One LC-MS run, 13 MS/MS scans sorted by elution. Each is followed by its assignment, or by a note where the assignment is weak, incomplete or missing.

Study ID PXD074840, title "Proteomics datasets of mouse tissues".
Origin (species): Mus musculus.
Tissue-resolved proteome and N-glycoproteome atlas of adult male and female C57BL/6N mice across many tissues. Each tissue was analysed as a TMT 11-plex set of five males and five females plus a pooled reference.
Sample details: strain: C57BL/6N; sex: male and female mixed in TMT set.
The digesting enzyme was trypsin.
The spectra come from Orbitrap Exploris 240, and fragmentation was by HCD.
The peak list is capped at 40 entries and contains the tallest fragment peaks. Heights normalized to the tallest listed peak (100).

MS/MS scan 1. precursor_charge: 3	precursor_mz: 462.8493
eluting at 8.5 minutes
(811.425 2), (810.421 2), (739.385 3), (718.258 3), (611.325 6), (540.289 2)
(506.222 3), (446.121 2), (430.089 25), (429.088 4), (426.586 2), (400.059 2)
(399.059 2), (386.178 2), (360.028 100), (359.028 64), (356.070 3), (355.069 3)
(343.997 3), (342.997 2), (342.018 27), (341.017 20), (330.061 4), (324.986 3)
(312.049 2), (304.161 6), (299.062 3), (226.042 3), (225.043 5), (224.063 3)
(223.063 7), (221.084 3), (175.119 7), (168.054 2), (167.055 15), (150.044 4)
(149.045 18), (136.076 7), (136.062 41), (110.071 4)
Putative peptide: RNDC(+57.02)GDYSDER
Reliability: 80%
Peak identities: Y immonium at 136.08; y1 at 175.12; y2 at 304.16; b3 at 386.18; y4 at 506.22; b6 at 718.26

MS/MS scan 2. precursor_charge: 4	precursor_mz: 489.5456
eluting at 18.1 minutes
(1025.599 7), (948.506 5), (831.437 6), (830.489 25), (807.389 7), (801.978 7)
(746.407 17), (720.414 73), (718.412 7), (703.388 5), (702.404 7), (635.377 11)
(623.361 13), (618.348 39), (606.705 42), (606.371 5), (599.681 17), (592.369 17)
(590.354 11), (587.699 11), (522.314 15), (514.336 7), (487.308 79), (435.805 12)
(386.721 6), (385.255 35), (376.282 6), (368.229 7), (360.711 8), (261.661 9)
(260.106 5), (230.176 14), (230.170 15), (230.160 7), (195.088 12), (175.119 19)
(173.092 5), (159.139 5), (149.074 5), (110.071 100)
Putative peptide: HGGYK(+229.16)PTDK(+229.16)HK(+229.16)
Reliability: 90%
Mods: a TMT 6/10/11-plex tag on K5, a TMT 6/10/11-plex tag on K9 and a TMT 6/10/11-plex tag on K11
Peak identities: H immonium at 110.07; b2 at 195.09; y1 at 376.28; b5++ at 386.72; y3++ at 435.81; y7+++ at 514.34; y9+++ at 587.70; y6++ at 592.37; y10+++ at 606.71; int GGYK(+229.16) at 635.38

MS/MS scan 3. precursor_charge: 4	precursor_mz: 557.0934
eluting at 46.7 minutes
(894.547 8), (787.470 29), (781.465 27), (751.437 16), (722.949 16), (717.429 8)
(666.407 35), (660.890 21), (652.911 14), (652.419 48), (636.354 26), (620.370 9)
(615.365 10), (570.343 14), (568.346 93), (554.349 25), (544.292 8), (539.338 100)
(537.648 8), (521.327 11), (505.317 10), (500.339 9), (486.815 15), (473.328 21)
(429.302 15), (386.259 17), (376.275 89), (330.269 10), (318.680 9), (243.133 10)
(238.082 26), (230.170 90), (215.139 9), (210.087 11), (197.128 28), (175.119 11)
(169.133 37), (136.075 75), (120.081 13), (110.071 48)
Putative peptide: YK(+229.16)DAAK(+229.16)PVIELYK(+229.16)
Reliability: 99%
Mods: a TMT 6/10/11-plex tag on K2, a TMT 6/10/11-plex tag on K6 and a TMT 6/10/11-plex tag on K13
Peak identities: Y immonium at 136.08; int PV-CO at 169.13; int PV at 197.13; int IE-CO at 215.14; tag ion at 230.17; int IE at 243.13; b3++ at 318.68; y1 at 376.28; int AK(+229.16) at 429.30; int AAK(+229.16) at 500.34; b2 at 521.33; y2 at 539.34; b6++ at 568.35; int K(+229.16)DAA at 615.37; b3 at 636.35; y3 at 652.42; b8++ at 666.41; b9++ at 722.95; y4 at 781.47; b10++ at 787.47; y5 at 894.55

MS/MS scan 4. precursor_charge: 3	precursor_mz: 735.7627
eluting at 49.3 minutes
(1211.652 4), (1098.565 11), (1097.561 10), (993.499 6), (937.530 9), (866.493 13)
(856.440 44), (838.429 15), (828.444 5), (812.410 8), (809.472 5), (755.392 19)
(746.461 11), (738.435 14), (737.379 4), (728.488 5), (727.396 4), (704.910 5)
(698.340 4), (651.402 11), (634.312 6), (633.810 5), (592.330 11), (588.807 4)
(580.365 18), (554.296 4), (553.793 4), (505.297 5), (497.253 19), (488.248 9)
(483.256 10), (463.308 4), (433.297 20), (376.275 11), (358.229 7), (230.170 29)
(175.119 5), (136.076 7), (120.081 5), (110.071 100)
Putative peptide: K(+229.16)GSLLIDSSTIDPSVSK(+229.16)
Reliability: 60%
Close rivals: (+229.16)-KGSLLIDSSTIDPSVSK(+229.16), probability 15%
These differ only in where the modification sits.
Peak identities (best match): tag ion at 230.17; y1 at 376.28; y2 at 463.31; b5 at 728.49; y5 at 746.46

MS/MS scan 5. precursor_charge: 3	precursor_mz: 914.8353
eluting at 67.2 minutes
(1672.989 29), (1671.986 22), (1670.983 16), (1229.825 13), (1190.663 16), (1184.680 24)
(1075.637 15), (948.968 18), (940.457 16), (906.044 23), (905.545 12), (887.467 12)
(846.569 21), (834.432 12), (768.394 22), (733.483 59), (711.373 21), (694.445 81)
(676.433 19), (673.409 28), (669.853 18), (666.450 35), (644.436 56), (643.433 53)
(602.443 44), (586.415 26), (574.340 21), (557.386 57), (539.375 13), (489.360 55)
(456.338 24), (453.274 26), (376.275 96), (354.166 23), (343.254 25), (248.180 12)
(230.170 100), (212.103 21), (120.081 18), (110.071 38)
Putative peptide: (+229.16)-IITHPNFN(+0.98)GNTLDNDIMLIK(+229.16)
Reliability: 75%
Close rivals: (+229.16)-IITHPNFNGN(+0.98)TLDNDIMLIK(+229.16), probability 20%
These differ only in where the modification sits.
Peak identities (best match): H immonium at 110.07; F immonium at 120.08; int PN at 212.10; tag ion at 230.17; b1 at 343.25; y1 at 376.28; b6++ at 453.27; b2 at 456.34; y2 at 489.36; b3-H2O at 539.38; b3 at 557.39; y3 at 602.44; a4 at 666.45; b10++ at 669.85; b4-H2O at 676.43; b4 at 694.45; b11-H2O++ at 711.37; y4 at 733.48; b13++ at 834.43; y5 at 846.57; b6 at 905.55; b15-NH3++ at 940.46; b15++ at 948.97; y7 at 1075.64; y8 at 1190.66

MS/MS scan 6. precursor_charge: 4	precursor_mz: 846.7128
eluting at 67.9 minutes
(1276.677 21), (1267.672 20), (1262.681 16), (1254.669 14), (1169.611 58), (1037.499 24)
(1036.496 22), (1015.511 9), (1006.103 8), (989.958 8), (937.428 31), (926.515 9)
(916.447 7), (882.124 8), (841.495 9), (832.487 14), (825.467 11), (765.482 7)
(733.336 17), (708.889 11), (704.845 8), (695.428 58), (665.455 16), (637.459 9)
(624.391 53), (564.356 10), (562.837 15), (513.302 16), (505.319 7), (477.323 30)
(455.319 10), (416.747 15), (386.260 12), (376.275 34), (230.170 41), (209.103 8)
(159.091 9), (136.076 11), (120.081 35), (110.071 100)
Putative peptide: NFRPQC(+57.02)IVLTGGPMTRPALLDITHAFTK(+229.16)
Reliability: 90%
Mods: carbamidomethylation on C6 and a TMT 6/10/11-plex tag on K28
Peak identities: H immonium at 110.07; F immonium at 120.08; int HA at 209.10; tag ion at 230.17; y1 at 376.28; y5++ at 416.75; y2 at 477.32; y3 at 624.39; y4 at 695.43; y5 at 832.49; b7 at 916.45; b8 at 1015.51; b21++ at 1169.61; b23-H2O++ at 1267.67; b23++ at 1276.68

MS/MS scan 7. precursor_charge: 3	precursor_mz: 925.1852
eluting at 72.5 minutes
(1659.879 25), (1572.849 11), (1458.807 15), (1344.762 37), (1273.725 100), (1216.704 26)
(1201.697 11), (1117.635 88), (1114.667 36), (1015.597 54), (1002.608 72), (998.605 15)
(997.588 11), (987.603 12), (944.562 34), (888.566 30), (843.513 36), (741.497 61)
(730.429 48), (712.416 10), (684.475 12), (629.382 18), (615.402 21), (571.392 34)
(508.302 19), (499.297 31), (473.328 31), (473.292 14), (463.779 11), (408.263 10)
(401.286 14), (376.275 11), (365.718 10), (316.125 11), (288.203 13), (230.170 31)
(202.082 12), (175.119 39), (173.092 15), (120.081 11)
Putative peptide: TGVK(+229.16)DLTAVSNNAGVDNFGLGLLLR
Reliability: 99%
Mods: a TMT 6/10/11-plex tag on K4
Peak identities: F immonium at 120.08; int TA at 173.09; y1 at 175.12; int SN at 202.08; tag ion at 230.17; y2 at 288.20; int SNN at 316.13; b5++ at 365.72; y3 at 401.29; b7-H2O++ at 463.78; int K(+229.16)D at 473.29; b8-H2O++ at 499.30; b8++ at 508.30; y5 at 571.39; b4 at 615.40; int GVK(+229.16)D at 629.38; y6 at 684.48; b5-H2O at 712.42; b5 at 730.43; y7 at 741.50; b6 at 843.51; y8 at 888.57; b7 at 944.56; a8 at 987.60; b8-H2O at 997.59; y9 at 1002.61; b8 at 1015.60; b9 at 1114.67; y10 at 1117.64; b10 at 1201.70; y11 at 1216.70; y12 at 1273.73; y13 at 1344.76; y14 at 1458.81; y15 at 1572.85; y16 at 1659.88

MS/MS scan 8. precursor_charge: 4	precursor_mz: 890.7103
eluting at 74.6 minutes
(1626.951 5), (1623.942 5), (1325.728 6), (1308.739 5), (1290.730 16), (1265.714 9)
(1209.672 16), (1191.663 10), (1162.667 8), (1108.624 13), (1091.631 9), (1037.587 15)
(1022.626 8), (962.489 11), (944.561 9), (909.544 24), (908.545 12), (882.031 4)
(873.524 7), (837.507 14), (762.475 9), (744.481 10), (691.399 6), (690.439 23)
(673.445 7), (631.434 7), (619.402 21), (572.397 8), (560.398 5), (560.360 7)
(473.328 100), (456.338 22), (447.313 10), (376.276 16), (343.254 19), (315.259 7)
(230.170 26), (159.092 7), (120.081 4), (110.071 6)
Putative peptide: (+229.16)-SYDDLK(+229.16)AELGNSGDWSQIADEVM(+15.99)SPK(+229.16) via the M+1 peak
Reliability: 55%
Peak identities: W immonium at 159.09; tag ion at 230.17; y1 at 376.28; y2 at 473.33; y3 at 560.36; b14++ at 962.49; b6-H2O at 1162.67

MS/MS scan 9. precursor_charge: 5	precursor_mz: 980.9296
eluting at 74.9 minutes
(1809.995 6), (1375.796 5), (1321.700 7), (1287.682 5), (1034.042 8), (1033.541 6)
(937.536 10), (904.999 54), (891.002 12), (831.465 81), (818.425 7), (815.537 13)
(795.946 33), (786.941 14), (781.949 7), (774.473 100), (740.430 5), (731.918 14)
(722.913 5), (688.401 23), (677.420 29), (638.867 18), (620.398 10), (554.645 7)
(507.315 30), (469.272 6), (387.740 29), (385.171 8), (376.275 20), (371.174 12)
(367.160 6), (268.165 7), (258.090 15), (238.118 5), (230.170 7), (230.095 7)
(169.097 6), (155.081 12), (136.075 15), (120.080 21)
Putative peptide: (+229.16)-EK(+229.16)VPGSYGVSQAFPC(+57.02)ILGLDLAPHHIYGLPASEYPGLMK(+229.16) via the M+1 peak
Reliability: 90%
Mods: a TMT 6/10/11-plex tag on the N-terminus, a TMT 6/10/11-plex tag on K2, carbamidomethylation on C15 and a TMT 6/10/11-plex tag on K39
Peak identities: F immonium at 120.08; Y immonium at 136.08; int PG at 155.08; int AP at 169.10; int PC(+57.02)-CO at 230.10; tag ion at 230.17; int PC(+57.02) at 258.09; int GLP at 268.17; int PC(+57.02)I at 371.17; y1 at 376.28; int PASE at 385.17; y5++ at 387.74; y6++ at 469.27; y2 at 507.32; y3 at 620.40; b8++ at 638.87; y4 at 677.42; b9++ at 688.40; b10-H2O++ at 722.91; b10++ at 731.92; y5 at 774.47; b11-H2O++ at 786.94; b11++ at 795.95; b3 at 815.54; b12++ at 831.47; b13++ at 905.00; y6 at 937.54; b15++ at 1033.54; b15++ iso1 at 1034.04; y10 at 1321.70; b9 at 1375.80

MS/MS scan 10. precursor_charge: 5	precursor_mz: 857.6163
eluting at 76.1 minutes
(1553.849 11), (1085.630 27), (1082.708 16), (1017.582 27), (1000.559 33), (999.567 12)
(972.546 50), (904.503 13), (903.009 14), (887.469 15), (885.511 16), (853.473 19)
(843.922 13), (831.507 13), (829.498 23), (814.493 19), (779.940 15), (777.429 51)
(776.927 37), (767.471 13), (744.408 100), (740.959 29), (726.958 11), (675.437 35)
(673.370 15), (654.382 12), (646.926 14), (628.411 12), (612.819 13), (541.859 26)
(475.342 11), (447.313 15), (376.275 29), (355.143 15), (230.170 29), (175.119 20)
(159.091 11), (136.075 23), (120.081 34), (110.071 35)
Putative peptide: (+229.16)-AFITHSGSHGIYEGIC(+57.02)N(+0.98)GVPMVMMPLFGDQMDNAK(+229.16)
Reliability: 35%
Close rivals: (+229.16)-AFITHSGSHGIYEGIC(+57.02)NGVPMVMMPLFGDQMDN(+0.98)AK(+229.16), probability 10%
These differ only in where the modification sits.
Peak identities (best match): H immonium at 110.07; F immonium at 120.08; Y immonium at 136.08; tag ion at 230.17; y1 at 376.28; y2 at 447.31; b10++ at 612.82; b14++ at 843.92

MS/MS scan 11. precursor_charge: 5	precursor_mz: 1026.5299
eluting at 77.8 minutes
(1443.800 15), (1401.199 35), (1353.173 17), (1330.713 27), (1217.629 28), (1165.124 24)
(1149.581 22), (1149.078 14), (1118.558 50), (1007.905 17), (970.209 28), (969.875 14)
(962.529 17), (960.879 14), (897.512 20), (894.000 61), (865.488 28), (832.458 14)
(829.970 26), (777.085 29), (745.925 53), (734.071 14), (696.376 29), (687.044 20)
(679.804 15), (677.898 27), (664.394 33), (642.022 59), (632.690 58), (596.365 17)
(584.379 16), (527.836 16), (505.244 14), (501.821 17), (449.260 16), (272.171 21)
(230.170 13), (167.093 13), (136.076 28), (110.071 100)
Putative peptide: (+229.16)-RPLWDPHYISC(+57.02)EVIDQVSEDDQIYYITC(+57.02)SVVN(+0.98)GDK(+229.16)PK(+229.16) via the M+1 peak
Reliability: 35%
Close rivals: (+229.16)-RPLWDPHYISC(+57.02)EVIDQVSEDDQIYYITC(+57.02)SVVNGDK(+229.16)PK(+229.16) via the M+2 peak, probability 20%; (+229.16)-RALTLDSFNSSSVQDYNLNNSENSTFLLGQGPQPTSSYK(+229.16)PHR, probability 10%
Peak identities (best match): H immonium at 110.07; Y immonium at 136.08; tag ion at 230.17; b5++ at 449.26; y5++ at 501.82; y11++ at 832.46; b5 at 897.51

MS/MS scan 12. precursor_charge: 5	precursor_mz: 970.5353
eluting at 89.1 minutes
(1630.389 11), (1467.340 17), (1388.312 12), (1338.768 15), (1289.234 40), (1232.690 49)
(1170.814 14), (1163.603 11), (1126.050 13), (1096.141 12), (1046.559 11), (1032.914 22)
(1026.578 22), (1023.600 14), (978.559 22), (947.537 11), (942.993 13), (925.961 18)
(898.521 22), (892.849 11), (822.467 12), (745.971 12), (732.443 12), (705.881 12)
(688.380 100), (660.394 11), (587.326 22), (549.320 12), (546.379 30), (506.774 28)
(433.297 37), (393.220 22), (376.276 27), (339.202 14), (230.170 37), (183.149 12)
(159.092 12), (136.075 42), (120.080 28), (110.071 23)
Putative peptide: (+229.16)-SVTGNPLQFSQSLYYGTVVLGSEAGTAVK(+229.16)DK(+229.16)TFPSEILR via the M+1 peak
Reliability: 90%
Mods: a TMT 6/10/11-plex tag on the N-terminus, a TMT 6/10/11-plex tag on K29 and a TMT 6/10/11-plex tag on K31
Peak identities: F immonium at 120.08; Y immonium at 136.08; tag ion at 230.17; int PLQ at 339.20; y9++ at 660.39; b5 at 688.38; y21+++ at 892.85; b7 at 898.52; y24+++ at 978.56; y14-NH3++ at 1023.60; b8 at 1026.58; y25+++ at 1032.91; y16++ at 1096.14; y19++ at 1232.69; y20++ at 1289.23; y21++ at 1338.77; y22++ at 1388.31; y24++ at 1467.34; y26++ at 1630.39

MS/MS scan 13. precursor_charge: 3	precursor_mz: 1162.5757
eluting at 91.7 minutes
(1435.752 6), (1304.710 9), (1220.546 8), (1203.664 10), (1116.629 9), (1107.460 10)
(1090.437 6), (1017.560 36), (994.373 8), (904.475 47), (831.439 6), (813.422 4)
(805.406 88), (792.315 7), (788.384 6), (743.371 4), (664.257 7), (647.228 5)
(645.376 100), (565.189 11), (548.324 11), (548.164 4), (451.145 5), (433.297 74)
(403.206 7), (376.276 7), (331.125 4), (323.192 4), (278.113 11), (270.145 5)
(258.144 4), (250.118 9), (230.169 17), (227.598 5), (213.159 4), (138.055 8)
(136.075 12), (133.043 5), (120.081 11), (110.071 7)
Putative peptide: NYDGDVQSDILAQGFGSLGLMTSVLVC(+57.02)PDGK(+229.16)
Reliability: 99%
Mods: carbamidomethylation on C27 and a TMT 6/10/11-plex tag on K31
Peak identities: F immonium at 120.08; C(cam) immonium at 133.04; Y immonium at 136.08; int VL at 213.16; tag ion at 230.17; a2 at 250.12; int GSL at 258.14; b2 at 278.11; y4++ at 323.19; int QSD at 331.13; y1 at 376.28; y5++ at 403.21; y2 at 433.30; int YDGD at 451.15; b5-NH3 at 548.16; y3 at 548.32; b5 at 565.19; y4 at 645.38; b6-NH3 at 647.23; b6 at 664.26; y5-NH3 at 788.38; b7 at 792.32; y5 at 805.41; y6 at 904.48; b9 at 994.37; y7 at 1017.56; b10-NH3 at 1090.44; b10 at 1107.46; y8 at 1116.63; y9 at 1203.66; b11 at 1220.55; y10 at 1304.71; y11 at 1435.75